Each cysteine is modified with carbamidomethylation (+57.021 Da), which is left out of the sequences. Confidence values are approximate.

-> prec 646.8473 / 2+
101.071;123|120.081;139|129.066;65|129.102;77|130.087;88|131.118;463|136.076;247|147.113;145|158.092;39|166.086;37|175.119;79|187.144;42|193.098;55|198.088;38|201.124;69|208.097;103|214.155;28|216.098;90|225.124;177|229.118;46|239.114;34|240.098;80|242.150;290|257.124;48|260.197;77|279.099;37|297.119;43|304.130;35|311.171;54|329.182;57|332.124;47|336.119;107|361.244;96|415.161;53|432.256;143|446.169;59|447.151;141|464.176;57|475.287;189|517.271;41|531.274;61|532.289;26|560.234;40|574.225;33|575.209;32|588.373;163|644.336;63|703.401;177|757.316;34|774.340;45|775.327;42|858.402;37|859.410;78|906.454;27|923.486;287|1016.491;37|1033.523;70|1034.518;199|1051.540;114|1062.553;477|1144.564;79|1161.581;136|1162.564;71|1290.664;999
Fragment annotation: y1+ at 147.113, y2+ at 260.197, y3+ at 361.244, y4+ at 475.287, y5+ at 588.373, y6+ at 703.401, y8+ at 923.486, y9+ at 1051.540, b2+ at 242.150, y1-H2O+ at 129.102, y1-NH3+ at 130.087, y8-NH3+ at 906.454, y9-H2O+ at 1033.523, y9-NH3+ at 1034.518, y9-H2O++ at 517.271, y10-H2O+ at 1161.581, y10-NH3+ at 1162.564, b2-NH3+ at 225.124, a2+ at 214.155, int(INT-H2O) at 311.171, int(INT) at 329.182, int(GYD) at 336.119, int(QGYD) at 464.176, imm(Q) at 101.071, imm(Y) at 136.076
Best hit: IQQGYDINTIK (confidence 99%)
Precursor error: +2.2 ppm; Bond coverage: 8 of 10; Source protein: Chemotaxis protein CheA (cheA, S5ZLZ8); Protein positions: 410-420; Observed mass: 1291.680 Da; Order not shown by the fragments: I1-Q2, G4-Y5

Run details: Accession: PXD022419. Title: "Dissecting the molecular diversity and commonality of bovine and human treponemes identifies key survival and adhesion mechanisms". Sample conditions: organism: Treponema pedis; material: cell pellet. Protein cleavage by trypsin. Acquisition was done on Q Exactive.